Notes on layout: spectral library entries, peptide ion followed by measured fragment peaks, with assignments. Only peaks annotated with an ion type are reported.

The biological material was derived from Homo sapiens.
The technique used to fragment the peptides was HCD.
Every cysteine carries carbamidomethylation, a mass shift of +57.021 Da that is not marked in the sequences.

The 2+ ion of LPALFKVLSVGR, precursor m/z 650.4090
m/z:120.081; int:136; label:imm(F) / m/z:141.102; int:109; label:internal PA-CO / m/z:169.097; int:467; label:internal PA / m/z:175.119; int:188; label:y1+ /
m/z:183.150; int:203; label:a2+ / m/z:201.124; int:32; label:internal LS / m/z:211.144; int:262; label:b2+ / m/z:232.141; int:38; label:y2+ /
m/z:264.170; int:197; label:b3-H2O+ / m/z:276.170; int:59; label:internal FK / m/z:282.181; int:885; label:b3+ / m/z:331.207; int:50; label:y3+ /
m/z:367.269; int:247; label:a4+ / m/z:379.748; int:54; label:y7++ / m/z:395.264; int:191; label:b4+ / m/z:418.241; int:323; label:y4+ /
m/z:429.250; int:216; label:internal PALF / m/z:509.824; int:57; label:y9++ / m/z:514.340; int:123; label:a5+ / m/z:531.326; int:493; label:y5+ /
m/z:542.337; int:44; label:b5+ / m/z:545.342; int:122; label:y10++ / m/z:593.868; int:592; label:y11++ / m/z:630.393; int:846; label:y6+ /
m/z:641.402; int:122; label:precursor-H2O++ / m/z:670.427; int:47; label:b6+ / m/z:758.489; int:895; label:y7+ / m/z:905.557; int:1000; label:y8+ /
m/z:1018.641; int:374; label:y9+ / m/z:1089.675; int:428; label:y10+ / m/z:1169.704; int:37; label:y11-NH3+ / m/z:1186.727; int:58; label:y11+
Posterior probability: 0.99

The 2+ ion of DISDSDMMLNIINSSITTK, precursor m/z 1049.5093
m/z:104.053; int:66; label:imm(M) / m/z:129.102; int:205; label:y1-H2O+ / m/z:130.086; int:81; label:y1-NH3+ / m/z:147.113; int:240; label:y1+ /
m/z:201.123; int:1000; label:a2+ / m/z:203.065; int:188; label:internal SD / m/z:228.133; int:129; label:internal LN / m/z:229.118; int:394; label:b2+ /
m/z:248.160; int:150; label:y2+ / m/z:316.150; int:144; label:b3+ / m/z:318.093; int:73; label:internal DSD / m/z:334.106; int:56; label:internal SDM /
m/z:341.217; int:130; label:internal LNI / m/z:349.206; int:454; label:y3+ / m/z:405.124; int:337; label:internal SDSD / m/z:413.168; int:53; label:b4-H2O+ /
m/z:431.178; int:55; label:b4+ / m/z:449.132; int:72; label:internal DSDM / m/z:462.290; int:232; label:y4+ / m/z:518.213; int:58; label:b5+ /
m/z:549.322; int:232; label:y5+ / m/z:615.223; int:181; label:b6-H2O+ / m/z:633.228; int:220; label:b6+ / m/z:636.354; int:310; label:y6+ /
m/z:746.254; int:80; label:b7-H2O+ / m/z:750.398; int:604; label:y7+ / m/z:764.266; int:209; label:b7+ / m/z:863.485; int:708; label:y8+ /
m/z:895.310; int:82; label:b8+ / m/z:976.568; int:303; label:y9+ / m/z:1090.611; int:737; label:y10+ / m/z:1203.699; int:651; label:y11+ /
m/z:1235.522; int:60; label:b11+ / m/z:1334.731; int:450; label:y12+ / m/z:1465.752; int:156; label:y13+ / m/z:1580.786; int:67; label:y14+
Posterior probability: 0.99

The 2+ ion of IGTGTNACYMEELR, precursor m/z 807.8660
m/z:131.081; int:75; label:internal GT-CO / m/z:133.043; int:38; label:imm(C(cam)) / m/z:136.075; int:104; label:imm(Y) / m/z:141.065; int:37; label:internal GT-H2O /
m/z:158.092; int:35; label:y1-NH3+ / m/z:159.076; int:172; label:internal GT / m/z:171.112; int:195; label:b2+ / m/z:175.119; int:324; label:y1+ /
m/z:198.087; int:95; label:internal TN-H2O / m/z:216.098; int:97; label:internal TN / m/z:244.166; int:37; label:a3+ / m/z:255.108; int:39; label:internal GTN-H2O /
m/z:272.162; int:77; label:b3+ / m/z:273.120; int:96; label:internal GTN / m/z:288.203; int:364; label:y2+ / m/z:311.171; int:99; label:b4-H2O+ /
m/z:317.145; int:84; label:internal GTGT / m/z:412.218; int:87; label:b5-H2O+ / m/z:417.246; int:255; label:y3+ / m/z:527.247; int:88; label:b6-NH3+ /
m/z:546.287; int:278; label:y4+ / m/z:597.303; int:40; label:b7-H2O+ / m/z:677.329; int:518; label:y5+ / m/z:713.806; int:107; label:y12-H2O++ /
m/z:742.314; int:35; label:y13-H2O++ / m/z:798.856; int:75; label:precursor-H2O++ / m/z:840.391; int:569; label:y6+ / m/z:983.398; int:76; label:y7-NH3+ /
m/z:1000.422; int:1000; label:y7+ / m/z:1071.456; int:712; label:y8+ / m/z:1168.474; int:65; label:y9-NH3+ / m/z:1185.500; int:578; label:y9+ /
m/z:1286.543; int:201; label:y10+ / m/z:1343.571; int:217; label:y11+
Posterior probability: 0.99